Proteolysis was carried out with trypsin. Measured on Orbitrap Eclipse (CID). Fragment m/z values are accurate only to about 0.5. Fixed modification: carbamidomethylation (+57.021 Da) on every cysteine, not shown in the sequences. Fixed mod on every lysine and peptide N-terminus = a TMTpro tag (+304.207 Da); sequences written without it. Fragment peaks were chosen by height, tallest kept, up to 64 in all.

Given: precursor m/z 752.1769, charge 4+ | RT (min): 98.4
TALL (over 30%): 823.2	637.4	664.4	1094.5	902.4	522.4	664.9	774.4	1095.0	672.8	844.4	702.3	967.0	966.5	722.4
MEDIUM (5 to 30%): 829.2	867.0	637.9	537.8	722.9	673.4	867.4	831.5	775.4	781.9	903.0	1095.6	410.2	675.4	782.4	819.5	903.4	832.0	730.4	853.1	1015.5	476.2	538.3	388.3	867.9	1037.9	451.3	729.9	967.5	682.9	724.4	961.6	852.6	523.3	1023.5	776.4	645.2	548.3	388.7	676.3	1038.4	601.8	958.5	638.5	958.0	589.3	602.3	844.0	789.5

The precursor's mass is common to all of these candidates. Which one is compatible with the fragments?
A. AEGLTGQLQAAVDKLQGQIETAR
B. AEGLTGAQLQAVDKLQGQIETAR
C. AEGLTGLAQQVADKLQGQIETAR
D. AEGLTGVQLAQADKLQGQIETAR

Option A, AEGLTGQLQAAVDKLQGQIETAR.

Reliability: near certain
Ion assignments: y4 = 476.2, y5 = 589.3, y7 = 774.4, y8 = 902.4, y9 = 1015.5, y11++ = 781.9, y12++ = 831.5, y13++ = 867.0, y15++ = 967.0, b4 = 675.4, b7 = 961.6, b11++ = 672.8, b12++ = 722.4, b4 iso1 = 676.3, y7 iso1 = 775.4